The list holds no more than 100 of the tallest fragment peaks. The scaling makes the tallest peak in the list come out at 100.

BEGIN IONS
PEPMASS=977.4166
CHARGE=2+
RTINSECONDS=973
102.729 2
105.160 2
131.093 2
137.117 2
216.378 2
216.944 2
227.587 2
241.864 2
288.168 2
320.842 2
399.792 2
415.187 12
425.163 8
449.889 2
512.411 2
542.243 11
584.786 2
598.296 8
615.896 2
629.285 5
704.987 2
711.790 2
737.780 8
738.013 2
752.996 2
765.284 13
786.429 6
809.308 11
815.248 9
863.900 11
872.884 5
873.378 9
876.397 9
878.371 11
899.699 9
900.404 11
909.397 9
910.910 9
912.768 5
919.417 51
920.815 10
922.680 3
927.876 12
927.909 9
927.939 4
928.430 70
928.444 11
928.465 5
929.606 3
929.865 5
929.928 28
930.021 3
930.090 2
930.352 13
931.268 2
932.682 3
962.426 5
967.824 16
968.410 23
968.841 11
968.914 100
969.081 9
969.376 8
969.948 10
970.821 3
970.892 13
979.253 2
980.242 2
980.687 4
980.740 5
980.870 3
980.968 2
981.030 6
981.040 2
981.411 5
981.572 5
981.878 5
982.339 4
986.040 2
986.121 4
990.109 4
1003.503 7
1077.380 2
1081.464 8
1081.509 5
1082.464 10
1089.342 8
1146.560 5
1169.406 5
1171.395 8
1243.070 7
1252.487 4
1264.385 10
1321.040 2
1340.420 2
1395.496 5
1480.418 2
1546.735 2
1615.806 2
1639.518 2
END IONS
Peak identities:
y8: 1081.464
b3: 415.187
b5: 629.285
b9: 1169.406
b11: 1395.496
y11-H2O++: 711.790
y14-H3PO4++: 863.900
parent-H3PO4++: 928.430
parent-H2O++: 968.410
parent-NH3++: 968.914
y8 13C: 1082.464
Interpretation: EREVDEDS(ph)EPEREVR
Est. probability: 0.90
Mods: phosphorylation on S8
Formula: C74H121N24O36P
Mass error: +3.8 ppm
Intensity explained: 32%
Source protein: Ubiquitin carboxyl-terminal hydrolase 39 (USP39, Q53GS9)
Position in protein: 75-89
Organism: Homo sapiens
Neutral mass: 1952.819 Da
Order not shown by the fragments: E1-E3, V4-D5, E6-D7, S8-E9, P10-E11, R12-R15

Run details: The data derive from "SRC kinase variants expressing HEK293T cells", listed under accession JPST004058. Sample species: Homo sapiens. Experimental condition: strain: HEK293T; material: cell lysate; extract: TiO2 phosphopeptide enrichment; genotype: GFP only (control). Digest: trypsin.